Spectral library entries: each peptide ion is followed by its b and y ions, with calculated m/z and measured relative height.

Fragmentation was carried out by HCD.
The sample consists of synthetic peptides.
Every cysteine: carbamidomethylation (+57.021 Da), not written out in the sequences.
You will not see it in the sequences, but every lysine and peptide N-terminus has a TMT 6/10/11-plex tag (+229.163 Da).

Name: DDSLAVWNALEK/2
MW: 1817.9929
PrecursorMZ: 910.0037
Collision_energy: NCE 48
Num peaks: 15
345.197 33 b1
376.276 36 y1
460.224 100 b2
505.318 15 y2
547.256 76 b3
618.402 8 y3
660.340 71 b4
689.440 7 y4
731.377 86 b5
803.482 6 y5
830.446 26 b6
989.562 2 y6
1016.525 2 b7
1130.568 4 b8
1201.605 2 b9

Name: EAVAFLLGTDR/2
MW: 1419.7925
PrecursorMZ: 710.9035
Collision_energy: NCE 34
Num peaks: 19
175.119 100 y1
290.146 5 y2
359.213 48 b1
391.194 2 y3
430.250 40 b2
448.215 11 y4
529.318 41 b3
561.299 10 y5
600.355 38 b4
674.383 10 y6
747.424 52 b5
821.452 12 y7
860.508 38 b6
892.489 24 y8
973.592 17 b7
991.557 15 y9
1030.613 7 b8
1062.594 27 y10
1246.688 21 b10

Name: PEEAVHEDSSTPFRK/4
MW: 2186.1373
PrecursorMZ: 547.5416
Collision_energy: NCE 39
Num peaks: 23
266.692 1 y2^2
376.276 54 y1
388.753 5 y4^2
439.276 2 y5^2
446.740 7 b6^2
456.266 32 b2
478.251 9 y10^3
482.793 5 y6^2
511.261 4 b7^2
526.309 41 y7^2
568.775 7 b8^2
583.822 30 y8^2
585.308 95 b3
648.343 40 y9^2
656.345 100 b4
716.873 15 y10^2
755.414 43 b5
766.407 3 y11^2
776.498 5 y4
892.473 2 b6
1051.610 4 y7
1166.637 3 y8
1295.679 3 y9

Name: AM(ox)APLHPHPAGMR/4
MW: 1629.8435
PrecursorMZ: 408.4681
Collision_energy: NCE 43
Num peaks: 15
175.119 45 y1
266.139 6 y5^2
301.207 100 b1
306.159 3 y2
334.668 2 y6^2
363.181 20 y3
434.218 45 y4
448.243 33 b2
519.280 24 b3
531.271 49 y5
616.333 4 b4
668.330 6 y6
729.417 9 b5
765.382 20 y7
902.441 1 y8

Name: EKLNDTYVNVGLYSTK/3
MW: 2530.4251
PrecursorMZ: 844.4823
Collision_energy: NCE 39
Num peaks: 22
358.739 3 b2^2
359.213 5 b1
376.276 34 y1
415.281 5 b3^2
472.302 6 b4^2
477.323 22 y2
529.816 100 b5^2
564.355 38 y3
580.340 67 b6^2
661.871 77 b7^2
711.406 38 b8^2
716.471 3 b2
727.419 42 y4
768.427 60 b9^2
817.961 5 b10^2
840.503 11 y5
846.472 8 b11^2
897.524 39 y6
996.593 6 y7
1058.625 11 b5
1110.636 7 y8
1159.672 4 b6

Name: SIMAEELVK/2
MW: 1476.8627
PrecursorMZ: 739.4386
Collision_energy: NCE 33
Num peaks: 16
317.202 58 b1
376.276 100 y1
430.286 60 b2
475.344 36 y2
561.327 60 b3
588.428 29 y3
632.364 40 b4
717.471 40 y4
761.406 50 b5
846.513 32 y5
890.449 76 b6
917.551 50 y6
1003.533 63 b7
1048.591 57 y7
1102.602 52 b8
1161.675 33 y8

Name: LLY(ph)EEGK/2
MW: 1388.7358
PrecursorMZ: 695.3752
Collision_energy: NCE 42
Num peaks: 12
343.254 100 b1
376.276 29 y1
433.297 53 y2
456.338 50 b2
562.340 25 y3
691.382 18 y4
699.368 14 b3
828.411 9 b4
934.412 8 y5
957.453 7 b5
1014.475 4 b6
1047.496 9 y6

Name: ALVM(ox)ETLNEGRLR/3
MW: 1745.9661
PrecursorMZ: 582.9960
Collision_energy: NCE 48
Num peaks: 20
175.119 43 y1
251.166 18 y4^2
288.203 14 y2
301.207 73 b1
315.688 5 y5^2
372.709 5 y6^2
414.291 100 b2
429.251 14 y7^2
444.304 2 y3
479.775 9 y8^2
501.326 8 y4
513.360 76 b3
544.296 3 y9^2
630.368 5 y5
660.395 6 b4
667.348 3 y11^2
744.411 5 y6
789.438 2 b5
857.495 2 y7
958.543 2 y8

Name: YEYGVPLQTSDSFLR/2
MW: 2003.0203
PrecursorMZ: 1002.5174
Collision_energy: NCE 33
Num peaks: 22
175.119 23 y1
288.203 3 y2
393.234 28 b1
435.271 3 y3
522.303 93 y4
637.330 2 y5
685.339 22 b3
724.362 5 y6
742.361 60 b4
825.410 7 y7
841.429 100 b5
938.482 3 b6
953.469 6 y8
1051.566 10 b7
1066.553 2 y9
1163.605 87 y10
1179.625 8 b8
1262.674 7 y11
1280.672 3 b9
1319.695 24 y12
1482.759 31 y13
1611.801 10 y14

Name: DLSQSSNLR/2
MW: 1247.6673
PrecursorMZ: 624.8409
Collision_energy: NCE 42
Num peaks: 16
175.119 100 y1
288.203 13 y2
345.197 84 b1
402.246 5 y3
458.281 31 b2
489.278 9 y4
545.313 41 b3
576.310 12 y5
673.372 33 b4
704.369 5 y6
760.404 20 b5
791.401 20 y7
847.436 14 b6
904.485 53 y8
961.479 17 b7
1074.563 9 b8

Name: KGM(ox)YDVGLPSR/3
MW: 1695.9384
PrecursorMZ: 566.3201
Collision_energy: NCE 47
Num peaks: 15
175.119 93 y1
262.151 8 y2
294.218 12 b1^2
322.728 12 b2^2
359.204 48 y3
396.246 3 b3^2
472.288 7 y4
529.309 27 y5
535.291 10 b5^2
587.428 5 b1
613.336 5 b7^2
628.378 100 y6
644.450 3 b2
743.405 10 y7
906.468 7 y8

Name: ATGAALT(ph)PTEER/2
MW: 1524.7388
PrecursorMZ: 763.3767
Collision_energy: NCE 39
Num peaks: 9
175.119 61 y1
301.207 35 b1
304.162 57 y2
402.255 14 b2
433.204 6 y3
459.276 16 b3
530.314 43 b4
601.351 59 b5
631.305 100 y5

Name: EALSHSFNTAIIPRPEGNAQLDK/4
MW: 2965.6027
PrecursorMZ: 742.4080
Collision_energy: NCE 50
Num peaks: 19
359.213 55 b1
376.276 34 y1
384.216 12 b5^2
427.732 13 b6^2
430.250 95 b2
491.303 11 y2
501.266 2 b7^2
543.334 83 b3
558.288 3 b8^2
604.387 6 y3
608.812 1 b9^2
630.366 100 b4
732.445 3 y4
767.425 3 b5
803.482 2 y5
854.457 1 b6
974.547 2 y7
1200.642 2 y9
1304.706 1 y22^2

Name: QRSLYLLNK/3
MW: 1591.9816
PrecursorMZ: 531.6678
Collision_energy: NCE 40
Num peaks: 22
257.669 21 b2^2
301.185 19 b3^2
357.727 15 b4^2
358.229 16 b1
376.276 44 y1
439.258 43 b5^2
490.319 100 y2
495.800 32 b6^2
514.330 4 b2
552.342 13 b7^2
601.362 5 b3
603.403 72 y3
609.364 8 b8^2
714.446 11 b4
716.487 27 y4
877.509 24 b5
879.550 13 y5
990.593 19 b6
992.634 6 y6
1079.666 6 y7
1103.677 5 b7
1217.720 5 b8